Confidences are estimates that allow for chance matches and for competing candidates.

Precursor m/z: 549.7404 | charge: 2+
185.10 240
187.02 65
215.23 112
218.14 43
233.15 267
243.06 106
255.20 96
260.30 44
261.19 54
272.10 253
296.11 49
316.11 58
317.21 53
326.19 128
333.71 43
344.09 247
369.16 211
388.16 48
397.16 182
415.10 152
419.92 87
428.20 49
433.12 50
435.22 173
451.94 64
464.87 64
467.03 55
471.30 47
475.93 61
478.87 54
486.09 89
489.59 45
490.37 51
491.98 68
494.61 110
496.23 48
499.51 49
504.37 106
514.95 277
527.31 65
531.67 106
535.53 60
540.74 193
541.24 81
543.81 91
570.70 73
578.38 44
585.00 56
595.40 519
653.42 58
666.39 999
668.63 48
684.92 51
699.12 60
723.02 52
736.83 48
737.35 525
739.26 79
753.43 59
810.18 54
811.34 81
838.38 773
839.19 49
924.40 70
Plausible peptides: {"EMTAAC[+57.0215]YPR": 0.99}
Mods: carbamidomethylation on C6
Molecular formula: C45H71N13O15S2
Explained intensity: 61%
Cleavages seen: 7 of 8
Order taken from the database: E1-M2
Peak identities: 233.15 (a2), 243.06 (b2-H2O), 255.20 (y2-NH3), 261.19 (b2), 272.10 (y2), 344.09 (b3-H2O), 369.16 (y6^2), 415.10 (b4-H2O), 419.92 (y7^2), 433.12 (b4), 435.22 (y3), 486.09 (b5-H2O), 504.37 (b5), 540.74 (precursor-H2O^2), 595.40 (y4), 666.39 (y5), 737.35 (y6), 838.38 (y7), 839.19 (y7 iso1), 924.40 (b8)

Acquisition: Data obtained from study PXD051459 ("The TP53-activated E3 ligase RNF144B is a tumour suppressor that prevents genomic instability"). organism=Mus musculus. Recorded for this sample: material: oncogene-expressing (E1A, HRas G12V) mouse embryonic fibroblasts; genotype: Rnf144b knockdown (shRNA); medium: DMEM with 10% FBS. The protein sample was treated with trypsin for digestion. These are HCD spectra acquired on Orbitrap Eclipse. Expect fragment mass errors of up to 0.5 m/z.